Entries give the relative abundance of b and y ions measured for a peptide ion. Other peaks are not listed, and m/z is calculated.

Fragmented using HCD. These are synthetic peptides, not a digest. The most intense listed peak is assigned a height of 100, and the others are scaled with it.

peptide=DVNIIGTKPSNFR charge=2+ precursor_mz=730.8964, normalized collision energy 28
175.119,"3.1" <y1+>
215.103,"13.2" <b2+>
322.187,"1.5" <y2+>
329.146,"85.1" <b3+>
374.709,"0.6" <y6++>
436.230,"0.9" <y3+>
442.230,"60.0" <b4+>
453.743,"3.9" <y8++>
510.285,"21.6" <y9++>
523.262,"2.3" <y4+>
555.314,"9.4" <b5+>
566.827,"13.5" <y10++>
612.335,"3.1" <b6+>
620.315,"49.5" <y5+>
623.849,"31.7" <y11++>
673.383,"11.2" <y12++>
713.383,"7.1" <b7+>
748.410,"14.3" <y6+>
841.478,"0.7" <b8+>
849.458,"16.3" <y7+>
906.479,"100.0" <y8+>
1019.563,"66.4" <y9+>
1132.647,"6.0" <y10+>
1246.690,"3.8" <y11+>

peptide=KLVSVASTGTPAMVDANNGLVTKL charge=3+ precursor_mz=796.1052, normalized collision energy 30
132.102,"21.1" <y1+>
242.186,"12.0" <b2+>
260.197,"56.0" <y2+>
341.255,"20.9" <b3+>
361.245,"68.4" <y3+>
460.313,"40.2" <y4+>
472.774,"9.7" <b10++>
521.301,"26.7" <b11++>
527.355,"18.3" <b5+>
556.819,"20.7" <b12++>
598.392,"21.3" <b6+>
630.419,"16.4" <y6+>
637.842,"11.8" <y12++>
685.424,"10.8" <b7+>
721.887,"26.1" <y14++>
786.472,"21.2" <b8+>
843.493,"14.7" <b9+>
858.504,"36.6" <y8+>
907.459,"11.8" <b19++>
929.541,"33.7" <y9+>
944.541,"91.6" <b10+>
1044.568,"100.0" <y10+>
1064.059,"9.8" <b22++>
1073.065,"12.0" <y22++>
1112.631,"52.3" <b12+>
1143.637,"49.5" <y11+>
1243.672,"23.2" <b13+>
1274.677,"15.6" <y12+>

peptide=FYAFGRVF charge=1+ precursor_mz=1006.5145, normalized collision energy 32
265.155,"7.5" <y2+>
311.139,"65.5" <b2+>
382.176,"78.3" <b3+>
478.277,"10.1" <y4+>
529.245,"6.3" <b4+>
625.346,"9.4" <y5+>
696.383,"7.8" <y6+>
742.367,"89.8" <b6+>
841.436,"21.6" <b7+>
859.446,"100.0" <y7+>

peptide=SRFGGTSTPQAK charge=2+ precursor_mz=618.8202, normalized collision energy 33
147.113,"28.3" <y1+>
218.150,"46.5" <y2+>
244.140,"8.2" <b2+>
303.653,"0.8" <b6++>
346.208,"3.9" <y3+>
347.169,"0.7" <b7++>
391.209,"1.3" <b3+>
397.693,"3.5" <b8++>
423.719,"0.4" <y9++>
443.261,"59.1" <y4+>
446.220,"3.6" <b9++>
448.230,"1.1" <b4+>
497.254,"0.7" <y10++>
505.252,"2.0" <b5+>
510.249,"6.5" <b10++>
544.309,"4.1" <y5+>
545.767,"6.9" <b11++>
575.304,"1.0" <y11++>
606.299,"7.1" <b6+>
631.341,"3.2" <y6+>
693.331,"11.1" <b7+>
789.410,"2.1" <y8+>
794.379,"100.0" <b8+>
846.432,"6.0" <y9+>
891.432,"1.6" <b9+>
993.500,"9.6" <y10+>
1019.490,"36.5" <b10+>
1090.528,"22.1" <b11+>

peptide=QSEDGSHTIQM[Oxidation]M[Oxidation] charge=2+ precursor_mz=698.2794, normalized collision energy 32
166.053,"100.0" <y1+>
216.098,"16.7" <b2+>
313.089,"95.9" <y2+>
441.147,"24.8" <y3+>
741.280,"5.7" <b7+>
792.338,"7.7" <y6+>
842.328,"12.8" <b8+>
936.391,"8.6" <y8+>
955.412,"22.6" <b9+>
1051.418,"8.1" <y9+>
1083.470,"12.5" <b10+>
1267.493,"6.8" <y11+>

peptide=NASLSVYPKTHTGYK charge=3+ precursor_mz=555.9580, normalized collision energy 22
186.087,"16.9" <b2+>
273.119,"1.5" <b3+>
386.203,"0.2" <b4+>
466.253,"1.9" <y8++>
547.785,"3.6" <y9++>
597.319,"3.0" <y10++>
640.835,"16.7" <y11++>
697.377,"20.1" <y12++>
740.893,"100.0" <y13++>
776.412,"11.5" <y14++>
931.500,"1.9" <y8+>
1094.563,"0.4" <y9+>

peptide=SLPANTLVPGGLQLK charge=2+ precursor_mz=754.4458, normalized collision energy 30
147.113,"5.2" <y1+>
201.123,"6.9" <b2+>
260.197,"2.4" <y2+>
298.176,"3.6" <b3+>
388.255,"3.5" <y3+>
615.382,"3.8" <y6+>
654.388,"18.9" <y13++>
712.435,"100.0" <y7+>
796.456,"2.4" <b8+>
811.504,"28.9" <y8+>
924.588,"9.9" <y9+>
1025.635,"5.4" <y10+>
1139.678,"8.9" <y11+>
1210.715,"3.4" <y12+>
1307.768,"3.1" <y13+>

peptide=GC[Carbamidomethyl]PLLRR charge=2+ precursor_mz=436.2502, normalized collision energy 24
175.119,"33.8" <y1+>
218.059,"39.7" <b2+>
315.112,"2.3" <b3+>
327.724,"100.0" <y5++>
331.220,"4.2" <y2+>
407.739,"8.9" <y6++>
428.196,"3.6" <b4+>
444.304,"6.8" <y3+>
541.280,"1.7" <b5+>
557.388,"4.8" <y4+>
654.441,"50.8" <y5+>
697.381,"26.2" <b6+>

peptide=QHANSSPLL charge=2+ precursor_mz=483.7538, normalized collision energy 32
132.102,"56.7" <y1+>
226.106,"2.6" <b4++>
245.186,"13.1" <y2+>
266.125,"21.1" <b2+>
313.138,"12.0" <b6++>
337.162,"17.7" <b3+>
342.239,"29.8" <y3+>
361.664,"2.9" <b7++>
451.205,"13.1" <b4+>
538.237,"14.5" <b5+>
625.269,"100.0" <b6+>
835.406,"17.9" <b8+>